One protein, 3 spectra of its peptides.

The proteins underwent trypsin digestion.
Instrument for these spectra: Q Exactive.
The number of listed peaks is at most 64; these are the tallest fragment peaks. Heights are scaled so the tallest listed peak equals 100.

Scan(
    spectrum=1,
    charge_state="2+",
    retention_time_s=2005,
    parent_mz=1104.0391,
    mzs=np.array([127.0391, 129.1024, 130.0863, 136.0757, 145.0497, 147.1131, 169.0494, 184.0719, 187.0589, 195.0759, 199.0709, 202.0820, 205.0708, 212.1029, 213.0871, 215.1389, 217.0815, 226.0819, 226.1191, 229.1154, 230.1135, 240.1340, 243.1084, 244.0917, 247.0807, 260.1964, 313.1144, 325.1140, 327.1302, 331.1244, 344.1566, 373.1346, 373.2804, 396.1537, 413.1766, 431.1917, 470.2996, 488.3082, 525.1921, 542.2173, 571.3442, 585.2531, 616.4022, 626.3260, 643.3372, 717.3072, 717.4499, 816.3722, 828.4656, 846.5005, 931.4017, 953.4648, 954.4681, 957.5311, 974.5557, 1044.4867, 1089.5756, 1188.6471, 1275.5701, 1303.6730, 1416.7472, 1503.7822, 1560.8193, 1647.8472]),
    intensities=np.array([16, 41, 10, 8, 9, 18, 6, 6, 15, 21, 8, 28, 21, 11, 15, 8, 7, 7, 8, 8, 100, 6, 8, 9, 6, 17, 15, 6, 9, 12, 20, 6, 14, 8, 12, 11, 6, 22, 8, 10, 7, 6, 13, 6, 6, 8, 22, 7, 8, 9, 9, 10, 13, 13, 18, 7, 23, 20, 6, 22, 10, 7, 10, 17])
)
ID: TQNSESGSLDVDQETKDLLK, high
Fragment matches: {"147.1131": "y1+ +K", "260.1964": "y2+ +L", "373.2804": "y3+ +L", "488.3082": "y4+ +D", "616.4022": "y5+ +K", "717.4499": "y6+ +T", "846.5005": "y7+ +E", "974.5557": "y8+ +Q", "1089.5756": "y9+ +D", "1188.6471": "y10+ +V", "1303.6730": "y11+ +D", "1416.7472": "y12+ +L", "1503.7822": "y13+ +S", "1560.8193": "y14+ +G", "1647.8472": "y15+ +S", "230.1135": "b2+ +TQ", "344.1566": "b3+ +N", "431.1917": "b4+ +S", "129.1024": "y1-H2O+", "130.0863": "y1-NH3+", "470.2996": "y4-H2O+", "957.5311": "y8-NH3+", "643.3372": "y11-H2O++", "212.1029": "b2-H2O+", "213.0871": "b2-NH3+", "327.1302": "b3-NH3+", "413.1766": "b4-H2O+", "542.2173": "b5-H2O+", "184.0719": "internal NS-H2O", "199.0709": "internal SE-H2O", "202.0820": "internal NS", "217.0815": "internal SE", "243.1084": "internal QN", "244.0917": "internal DQ", "313.1144": "internal NSE-H2O", "331.1244": "internal NSE", "373.1346": "internal DQE"}

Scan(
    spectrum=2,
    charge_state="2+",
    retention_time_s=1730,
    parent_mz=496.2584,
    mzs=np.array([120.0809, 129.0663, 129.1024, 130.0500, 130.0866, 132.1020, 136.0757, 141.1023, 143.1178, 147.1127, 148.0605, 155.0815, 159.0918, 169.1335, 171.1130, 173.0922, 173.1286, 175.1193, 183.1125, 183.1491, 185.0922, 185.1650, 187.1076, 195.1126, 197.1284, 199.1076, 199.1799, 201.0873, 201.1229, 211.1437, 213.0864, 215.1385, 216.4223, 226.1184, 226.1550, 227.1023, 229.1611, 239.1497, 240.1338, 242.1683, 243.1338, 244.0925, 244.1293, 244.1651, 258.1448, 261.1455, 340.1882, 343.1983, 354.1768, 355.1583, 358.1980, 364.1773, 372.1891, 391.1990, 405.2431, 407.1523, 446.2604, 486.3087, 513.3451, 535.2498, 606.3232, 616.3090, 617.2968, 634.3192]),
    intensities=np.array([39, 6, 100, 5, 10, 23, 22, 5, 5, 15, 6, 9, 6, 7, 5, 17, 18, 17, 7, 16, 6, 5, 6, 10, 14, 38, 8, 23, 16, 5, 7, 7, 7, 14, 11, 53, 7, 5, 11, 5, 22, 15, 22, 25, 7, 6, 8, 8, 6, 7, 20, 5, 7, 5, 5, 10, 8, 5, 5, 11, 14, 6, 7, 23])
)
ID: KDQYVPEI, high
Fragment matches: {"132.1020": "y1+ +I", "261.1455": "y2+ +E", "358.1980": "y3+ +P", "244.1293": "b2+ +KD", "372.1891": "b3+ +Q", "535.2498": "b4+ +Y", "634.3192": "b5+ +V", "243.1338": "y2-H2O+", "340.1882": "y3-H2O+", "226.1184": "b2-H2O+", "227.1023": "b2-NH3+", "354.1768": "b3-H2O+", "355.1583": "b3-NH3+", "616.3090": "b5-H2O+", "617.2968": "b5-NH3+", "606.3232": "a5+", "391.1990": "internal QYV", "136.0757": "imm. Y"}

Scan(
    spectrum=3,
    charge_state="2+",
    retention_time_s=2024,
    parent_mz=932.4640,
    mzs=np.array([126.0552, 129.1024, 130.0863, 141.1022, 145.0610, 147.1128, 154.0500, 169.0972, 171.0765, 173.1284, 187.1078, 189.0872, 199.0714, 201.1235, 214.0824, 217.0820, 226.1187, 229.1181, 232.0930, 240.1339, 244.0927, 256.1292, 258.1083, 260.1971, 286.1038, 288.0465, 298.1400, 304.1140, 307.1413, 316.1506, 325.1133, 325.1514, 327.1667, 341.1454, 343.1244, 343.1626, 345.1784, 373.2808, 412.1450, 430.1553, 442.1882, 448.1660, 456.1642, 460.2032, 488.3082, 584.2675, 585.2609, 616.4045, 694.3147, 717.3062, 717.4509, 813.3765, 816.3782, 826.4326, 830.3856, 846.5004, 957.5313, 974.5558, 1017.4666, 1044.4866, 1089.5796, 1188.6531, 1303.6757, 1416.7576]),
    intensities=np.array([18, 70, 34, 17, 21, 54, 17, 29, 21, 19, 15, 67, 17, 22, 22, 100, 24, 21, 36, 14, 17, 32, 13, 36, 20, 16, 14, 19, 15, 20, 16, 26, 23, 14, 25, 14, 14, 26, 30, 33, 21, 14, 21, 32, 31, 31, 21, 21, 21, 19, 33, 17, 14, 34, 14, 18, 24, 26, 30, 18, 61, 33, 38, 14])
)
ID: SESGSLDVDQETKDLLK, high
Fragment matches: {"147.1128": "y1+ +K", "260.1971": "y2+ +L", "373.2808": "y3+ +L", "488.3082": "y4+ +D", "616.4045": "y5+ +K", "717.4509": "y6+ +T", "846.5004": "y7+ +E", "974.5558": "y8+ +Q", "1089.5796": "y9+ +D", "1188.6531": "y10+ +V", "1303.6757": "y11+ +D", "1416.7576": "y12+ +L", "217.0820": "b2+ +SE", "304.1140": "b3+ +S", "448.1660": "b5+ +GS", "129.1024": "y1-H2O+", "130.0863": "y1-NH3+", "957.5313": "y8-NH3+", "199.0714": "b2-H2O+", "286.1038": "b3-H2O+", "343.1244": "b4-H2O+", "430.1553": "b5-H2O+", "189.0872": "a2+", "145.0610": "internal SG", "173.1284": "internal SL-CO", "201.1235": "internal SL", "214.0824": "internal SGS-H2O", "229.1181": "internal LD", "232.0930": "internal SGS", "244.0927": "internal DQ", "258.1083": "internal QE", "298.1400": "internal SLD-H2O", "316.1506": "internal SLD", "327.1667": "internal TKD-H2O", "343.1626": "internal VDQ", "345.1784": "internal TKD"}

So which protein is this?
Ribosomal protein S17e (AA0117_g1326, A0A177DY93, Alternaria alternata).

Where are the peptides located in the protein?
KDQYVPEI (81-88), TQNSESGSLDVDQETKDLLK (94-113), SESGSLDVDQETKDLLK (97-113).

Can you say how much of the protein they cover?
The covered part amounts to 28 of 147 residues (19%).